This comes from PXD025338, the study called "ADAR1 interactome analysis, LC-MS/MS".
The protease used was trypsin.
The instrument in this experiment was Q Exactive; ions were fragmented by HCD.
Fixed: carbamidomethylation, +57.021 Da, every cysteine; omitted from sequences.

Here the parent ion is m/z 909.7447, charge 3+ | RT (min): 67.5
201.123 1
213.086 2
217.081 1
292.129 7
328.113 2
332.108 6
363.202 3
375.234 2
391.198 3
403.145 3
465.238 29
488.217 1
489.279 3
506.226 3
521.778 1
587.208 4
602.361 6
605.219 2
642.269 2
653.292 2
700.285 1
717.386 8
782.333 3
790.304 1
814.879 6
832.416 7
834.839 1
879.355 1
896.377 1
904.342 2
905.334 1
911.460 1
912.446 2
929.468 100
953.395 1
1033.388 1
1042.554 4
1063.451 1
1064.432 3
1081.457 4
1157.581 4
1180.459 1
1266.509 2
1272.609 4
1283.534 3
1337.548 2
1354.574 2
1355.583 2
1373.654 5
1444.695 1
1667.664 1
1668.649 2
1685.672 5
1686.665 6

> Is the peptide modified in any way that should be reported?
Yes, record oxidation on W11.

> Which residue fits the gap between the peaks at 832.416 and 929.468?
A gap of 97.052 fits proline (P), residue mass 97.053.

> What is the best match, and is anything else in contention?
AGYVDFENGQW[Oxidation]ATDDIPDDLNSIR
ID confidence: highly likely

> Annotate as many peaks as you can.
929.47 y8, 465.24 y8 2+, 717.39 y6, 292.13 b3, 832.42 y7, 332.11 internal TDD, 1686.67 b15 M+1, 814.88 y14-H2O 2+, 602.36 y5, 1373.65 y12, 1685.67 b15, 1081.46 b10, 1272.61 y11, 1042.55 y9, 1157.58 y10, 363.20 a4, 403.15 internal ATDD, 489.28 y4, 506.23 b5, 391.20 b4, 782.33 b7, 1283.53 b11, 1064.43 b10-NH3, 653.29 b6, 912.45 y8-NH3, 1355.58 b12 M+1, 328.11 internal PDD, 642.27 internal PDDLNS, 1354.57 b12, 375.23 y3, 1668.65 b15-NH3, 1266.51 b11-NH3, 213.09 internal PD, 1337.55 b12-NH3, 896.38 b8, 1444.70 y13, 201.12 internal SI, 488.22 b5-H2O, 217.08 internal TD, 1667.66 b15-H2O, 953.40 b9, 1063.45 b10-H2O, 911.46 y8-H2O, 521.78 y9 2+, 879.36 b8-NH3

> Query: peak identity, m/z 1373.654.
m/z 1373.654, ion y12, the last 12 residues (TDDIPDDLNSIR), charge 1+.

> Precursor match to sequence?
theoretical_mz=909.7438; error=+1.0 ppm.